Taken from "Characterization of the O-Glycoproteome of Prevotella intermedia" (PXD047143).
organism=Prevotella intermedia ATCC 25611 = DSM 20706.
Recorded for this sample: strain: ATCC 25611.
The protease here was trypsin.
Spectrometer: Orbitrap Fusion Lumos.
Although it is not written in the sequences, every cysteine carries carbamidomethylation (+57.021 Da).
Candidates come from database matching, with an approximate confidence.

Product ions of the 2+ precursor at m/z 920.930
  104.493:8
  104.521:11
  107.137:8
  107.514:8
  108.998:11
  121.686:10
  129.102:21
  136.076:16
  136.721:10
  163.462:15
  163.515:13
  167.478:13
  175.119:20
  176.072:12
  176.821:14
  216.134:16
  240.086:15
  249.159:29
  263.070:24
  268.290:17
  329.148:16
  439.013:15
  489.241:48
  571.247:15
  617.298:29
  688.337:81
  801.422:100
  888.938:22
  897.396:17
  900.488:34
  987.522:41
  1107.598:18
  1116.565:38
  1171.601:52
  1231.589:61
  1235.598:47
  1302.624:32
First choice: LYDM[Oxidation]ADESVLAQGGAER
Confidence: 0.90
Elemental formula: C76H121N21O30S
Calculated monoisotopic mass: 1839.8309 Da
Matched intensity: 58%
Species: Prevotella intermedia
Order not shown by the fragments: L1-M4, G13-E16
Assignments: y8+ 801.422, y7+ 688.337, y12+ 1231.589, y5+ 489.241, y10+ 987.522, y11+ 1116.565, y9+ 900.488, y13+ 1302.624, a2+ 249.159, y6+ 617.298, int. DM[Oxidation] 263.070, y1+ 175.119, imm Y 136.076